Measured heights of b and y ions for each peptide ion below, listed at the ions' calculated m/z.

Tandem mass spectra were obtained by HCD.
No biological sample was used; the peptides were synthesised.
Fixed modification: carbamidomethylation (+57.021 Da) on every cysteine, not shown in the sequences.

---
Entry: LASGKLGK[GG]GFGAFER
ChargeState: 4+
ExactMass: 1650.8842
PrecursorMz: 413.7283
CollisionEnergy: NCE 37
x: [175.119, 185.128, 226.119, 261.637, 272.160, 304.162, 451.230, 457.277, 522.267, 537.309, 541.773, 579.289, 662.362, 726.357, 783.378, 1025.516, 1082.538, 1195.622]
relInt: [74, 20, 14, 2, 2, 50, 85, 7, 33, 2, 2, 100, 5, 20, 61, 9, 16, 6]
label: ["y1", "b2", "y3^2+", "y4^2+", "b3", "y2", "y3", "b5", "y4", "b10^2+", "y9^2+", "y5", "y11^2+", "y6", "y7", "y8", "y9", "y10"]

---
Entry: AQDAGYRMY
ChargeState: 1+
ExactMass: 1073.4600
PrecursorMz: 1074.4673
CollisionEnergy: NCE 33
x: [200.103, 313.122, 315.130, 386.167, 443.188, 469.223, 606.252, 632.286, 689.308, 760.345, 762.353, 875.372, 893.393]
relInt: [3, 2, 10, 2, 5, 3, 3, 1, 4, 100, 17, 6, 6]
label: ["b2", "y2", "b3", "b4", "b5", "y3", "b6", "y4", "y5", "y6", "b7", "y7", "b8"]

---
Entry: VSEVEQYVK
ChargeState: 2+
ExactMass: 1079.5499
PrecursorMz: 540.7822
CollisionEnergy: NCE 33
x: [147.113, 187.108, 246.181, 316.150, 409.245, 537.303, 666.346, 765.414, 835.383, 894.457, 981.489]
relInt: [84, 30, 17, 21, 25, 20, 42, 55, 5, 53, 100]
label: ["y1", "b2", "y2", "b3", "y3", "y4", "y5", "y6", "b7", "y7", "y8"]

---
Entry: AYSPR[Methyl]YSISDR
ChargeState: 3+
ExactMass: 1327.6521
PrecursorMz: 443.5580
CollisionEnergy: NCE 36
x: [175.119, 235.108, 290.146, 377.178, 455.741, 490.262, 504.267, 547.783, 577.294, 629.315, 740.357]
relInt: [56, 11, 2, 10, 1, 8, 37, 100, 18, 24, 33]
label: ["y1", "b2", "y2", "y3", "y7^2+", "y4", "y8^2+", "y9^2+", "y5", "y10^2+", "y6"]

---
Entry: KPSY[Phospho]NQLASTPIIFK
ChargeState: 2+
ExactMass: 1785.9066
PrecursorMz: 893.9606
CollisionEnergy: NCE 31
x: [147.113, 226.155, 294.181, 407.265, 456.205, 491.723, 520.349, 585.763, 617.402, 634.290, 690.832, 718.450, 798.318, 805.482, 820.908, 829.913, 876.519, 911.402, 982.439, 989.603, 1069.471, 1117.662, 1170.519, 1231.704, 1380.656, 1474.734, 1493.740, 1561.766]
relInt: [32, 36, 100, 55, 3, 15, 3, 3, 65, 3, 10, 15, 8, 20, 3, 50, 35, 21, 29, 17, 11, 8, 49, 9, 31, 4, 29, 15]
label: ["y1", "b2", "y2", "y3", "b7^2+", "b8^2+", "y4", "b10^2+", "y5", "b11^2+", "b12^2+", "y6", "b6", "y7", "b14^2+", "y14^2+", "y8", "b7", "b8", "y9", "b9", "y10", "b10", "y11", "b12", "y12", "b13", "y13"]

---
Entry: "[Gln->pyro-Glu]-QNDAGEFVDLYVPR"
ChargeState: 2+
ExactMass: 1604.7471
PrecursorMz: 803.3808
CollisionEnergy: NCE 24
x: [175.119, 272.172, 341.109, 371.240, 412.146, 469.168, 534.303, 598.210, 633.330, 647.388, 745.279, 762.414, 844.347, 861.483, 959.374, 1008.551, 1072.458, 1137.594, 1194.615, 1235.521, 1265.652]
relInt: [5, 100, 22, 56, 39, 23, 23, 60, 3, 14, 40, 54, 28, 38, 15, 54, 21, 9, 17, 6, 3]
label: ["y1", "y2", "b3", "y3", "b4", "b5", "y4", "b6", "y11^2+", "y5", "b7", "y6", "b8", "y7", "b9", "y8", "b10", "y9", "y10", "b11", "y11"]

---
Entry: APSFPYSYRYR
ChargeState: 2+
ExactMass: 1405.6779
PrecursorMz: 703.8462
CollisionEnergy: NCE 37
x: [169.097, 175.119, 256.129, 338.182, 372.693, 403.198, 454.225, 500.250, 502.751, 576.285, 619.801, 657.347, 668.328, 744.379, 907.442, 1004.495, 1069.510, 1151.563, 1232.573, 1238.595, 1335.648]
relInt: [70, 53, 88, 20, 3, 14, 2, 2, 91, 41, 17, 8, 80, 14, 16, 100, 8, 11, 3, 20, 2]
label: ["b2", "y1", "b3", "y2", "y5^2+", "b4", "y6^2+", "b5", "y7^2+", "y8^2+", "y9^2+", "y4", "y10^2+", "y5", "y6", "y7", "b9", "y8", "b10", "y9", "y10"]

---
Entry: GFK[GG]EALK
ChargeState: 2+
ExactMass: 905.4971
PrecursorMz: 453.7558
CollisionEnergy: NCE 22
x: [147.113, 205.097, 260.197, 331.234, 351.711, 425.245, 447.235, 460.277, 576.278, 647.315, 702.414, 760.399, 849.483]
relInt: [35, 19, 13, 11, 21, 100, 25, 35, 6, 9, 68, 25, 1]
label: ["y1", "b2", "y2", "y3", "y5^2+", "y6^2+", "b3", "y4", "b4", "b5", "y5", "b6", "y6"]

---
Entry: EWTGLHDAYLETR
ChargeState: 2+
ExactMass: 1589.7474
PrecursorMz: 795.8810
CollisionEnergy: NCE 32
x: [175.119, 276.167, 316.129, 405.209, 417.177, 474.198, 502.743, 518.293, 559.285, 587.282, 587.796, 638.320, 681.357, 724.341, 731.360, 752.394, 839.368, 867.421, 910.405, 1004.480, 1073.469, 1117.564, 1174.585, 1186.553, 1275.633, 1315.595]
relInt: [13, 60, 15, 10, 3, 6, 60, 13, 15, 5, 19, 48, 21, 6, 14, 66, 7, 83, 4, 100, 5, 13, 38, 4, 35, 5]
label: ["y1", "y2", "b2", "y3", "b3", "b4", "y8^2+", "y4", "y9^2+", "b5", "y10^2+", "y11^2+", "y5", "b6", "y12^2+", "y6", "b7", "y7", "b8", "y8", "b9", "y9", "y10", "b10", "y11", "b11"]

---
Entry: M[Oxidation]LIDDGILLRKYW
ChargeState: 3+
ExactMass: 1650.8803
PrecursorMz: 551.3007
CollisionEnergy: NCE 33
x: [205.097, 261.127, 368.160, 374.211, 383.224, 439.766, 489.238, 524.819, 582.332, 639.846, 652.357, 661.286, 696.388, 724.403, 752.930, 765.441, 878.525, 991.609, 1048.630, 1163.657, 1278.684]
relInt: [52, 28, 26, 19, 5, 21, 2, 46, 39, 100, 15, 3, 82, 2, 13, 32, 57, 4, 9, 9, 13]
label: ["y1", "b2", "y2", "b3", "y5^2+", "y6^2+", "b4", "y8^2+", "y9^2+", "y10^2+", "y4", "b6", "y11^2+", "b12^2+", "y12^2+", "y5", "y6", "y7", "y8", "y9", "y10"]

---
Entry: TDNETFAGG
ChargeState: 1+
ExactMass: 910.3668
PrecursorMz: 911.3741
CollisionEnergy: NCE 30
x: [204.098, 217.082, 331.125, 460.167, 561.215, 708.284, 779.321]
relInt: [24, 43, 61, 100, 74, 40, 46]
label: ["y3", "b2", "b3", "b4", "b5", "b6", "b7"]

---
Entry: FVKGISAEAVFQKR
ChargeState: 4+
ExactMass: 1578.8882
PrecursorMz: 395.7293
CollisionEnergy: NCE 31
x: [175.119, 216.140, 247.144, 289.674, 303.214, 339.208, 352.211, 374.727, 416.732, 431.272, 432.261, 439.248, 445.258, 474.767, 478.281, 518.283, 545.345, 574.825, 578.341, 603.336, 632.377, 639.348, 667.383, 677.409, 703.414, 748.446, 832.456, 877.489, 903.493, 948.526, 1035.558]
relInt: [31, 2, 10, 29, 15, 21, 1, 35, 1, 35, 21, 27, 8, 25, 1, 19, 10, 1, 100, 12, 5, 2, 5, 33, 4, 32, 2, 8, 1, 2, 4]
label: ["y1", "y3^2+", "b2", "y4^2+", "y2", "y5^2+", "b7^2+", "y6^2+", "b8^2+", "y3", "b4", "y7^2+", "y12^3+", "y8^2+", "y13^3+", "y9^2+", "b5", "y10^2+", "y4", "y11^2+", "b6", "b12^2+", "y12^2+", "y5", "b7", "y6", "b8", "y7", "b9", "y8", "y9"]